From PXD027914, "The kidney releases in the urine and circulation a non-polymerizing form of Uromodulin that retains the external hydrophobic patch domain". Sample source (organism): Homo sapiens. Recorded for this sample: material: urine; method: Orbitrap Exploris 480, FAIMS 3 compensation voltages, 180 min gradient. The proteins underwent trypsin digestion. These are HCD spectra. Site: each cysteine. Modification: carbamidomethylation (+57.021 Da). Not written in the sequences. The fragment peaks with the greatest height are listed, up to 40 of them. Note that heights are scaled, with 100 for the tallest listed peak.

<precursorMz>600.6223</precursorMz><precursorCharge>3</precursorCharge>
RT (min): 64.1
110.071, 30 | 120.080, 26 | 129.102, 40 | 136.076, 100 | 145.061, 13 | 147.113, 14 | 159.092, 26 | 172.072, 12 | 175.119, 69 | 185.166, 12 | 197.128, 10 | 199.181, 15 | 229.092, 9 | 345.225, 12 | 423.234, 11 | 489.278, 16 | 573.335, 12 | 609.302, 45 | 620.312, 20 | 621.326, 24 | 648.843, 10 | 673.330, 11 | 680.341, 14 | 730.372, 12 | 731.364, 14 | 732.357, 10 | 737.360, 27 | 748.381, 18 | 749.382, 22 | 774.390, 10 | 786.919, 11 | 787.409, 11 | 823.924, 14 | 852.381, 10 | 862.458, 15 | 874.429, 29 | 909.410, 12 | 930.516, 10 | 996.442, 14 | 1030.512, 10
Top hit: LGTQGYALSGDGAGETFR [0.99]
Modifications: none
Chemical formula: C77H118N22O28
Theoretical neutral mass: 1798.8486 Da
Share of listed intensity explained: 51%
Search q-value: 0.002
From protein: Protocadherin-16 (DCHS1, Q96JQ0)
Location: 175-192
Organism: Homo sapiens
Fragment annotation: 136.076 -> imm(Y) | 175.119 -> y1 | 609.302 -> y5 | 874.429 -> b9-NH3 | 737.360 -> y7 | 120.080 -> imm(F) | 620.312 -> b6 | 996.442 -> y10 | 680.341 -> y6 | 145.061 -> internal SG | 909.410 -> y9 | 423.234 -> y3 | 787.409 -> b8-NH3 | 673.330 -> b7-H2O | 852.381 -> y8